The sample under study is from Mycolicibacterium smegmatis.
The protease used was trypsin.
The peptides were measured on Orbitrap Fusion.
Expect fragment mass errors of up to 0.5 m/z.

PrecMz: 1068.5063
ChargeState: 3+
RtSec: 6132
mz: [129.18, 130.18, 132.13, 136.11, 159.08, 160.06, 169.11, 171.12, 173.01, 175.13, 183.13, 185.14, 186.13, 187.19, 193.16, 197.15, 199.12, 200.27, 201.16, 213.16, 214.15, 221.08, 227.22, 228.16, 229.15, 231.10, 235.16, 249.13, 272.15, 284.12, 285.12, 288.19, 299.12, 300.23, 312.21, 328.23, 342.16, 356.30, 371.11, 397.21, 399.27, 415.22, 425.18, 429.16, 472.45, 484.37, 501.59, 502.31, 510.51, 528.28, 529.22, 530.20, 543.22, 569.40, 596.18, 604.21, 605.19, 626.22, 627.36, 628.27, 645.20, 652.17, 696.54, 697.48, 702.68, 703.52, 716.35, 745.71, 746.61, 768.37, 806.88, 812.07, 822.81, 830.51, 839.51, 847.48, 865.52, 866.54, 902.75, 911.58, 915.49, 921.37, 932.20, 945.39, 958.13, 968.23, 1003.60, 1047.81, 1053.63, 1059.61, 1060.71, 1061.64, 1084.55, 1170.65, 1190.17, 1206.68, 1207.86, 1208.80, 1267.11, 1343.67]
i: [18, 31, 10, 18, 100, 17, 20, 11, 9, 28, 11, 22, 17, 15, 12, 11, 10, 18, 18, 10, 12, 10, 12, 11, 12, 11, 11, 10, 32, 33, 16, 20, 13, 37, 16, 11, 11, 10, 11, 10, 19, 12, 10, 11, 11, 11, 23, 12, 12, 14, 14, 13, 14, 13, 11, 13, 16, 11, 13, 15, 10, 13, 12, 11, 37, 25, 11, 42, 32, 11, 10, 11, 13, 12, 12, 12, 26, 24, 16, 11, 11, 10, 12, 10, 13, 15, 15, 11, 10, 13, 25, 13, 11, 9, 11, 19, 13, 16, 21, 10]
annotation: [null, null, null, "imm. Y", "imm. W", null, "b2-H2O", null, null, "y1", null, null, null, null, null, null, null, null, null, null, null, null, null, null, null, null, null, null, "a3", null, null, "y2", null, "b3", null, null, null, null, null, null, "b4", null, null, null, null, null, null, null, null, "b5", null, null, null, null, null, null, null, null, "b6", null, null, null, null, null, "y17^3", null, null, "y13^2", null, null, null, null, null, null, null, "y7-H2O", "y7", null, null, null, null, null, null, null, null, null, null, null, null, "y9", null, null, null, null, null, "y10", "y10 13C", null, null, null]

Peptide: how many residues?
27 residues long.

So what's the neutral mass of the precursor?
M = (m/z − 1.00728) × 3 = 3202.497 Da.

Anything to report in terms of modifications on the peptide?
Yes, as follows: oxidation on M7.

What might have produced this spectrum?
ADIVEVM(+15.99)HTSQDWWPADFGHYGPLFIR
Estimated confidence: firm, 99%
Other possibilities: none close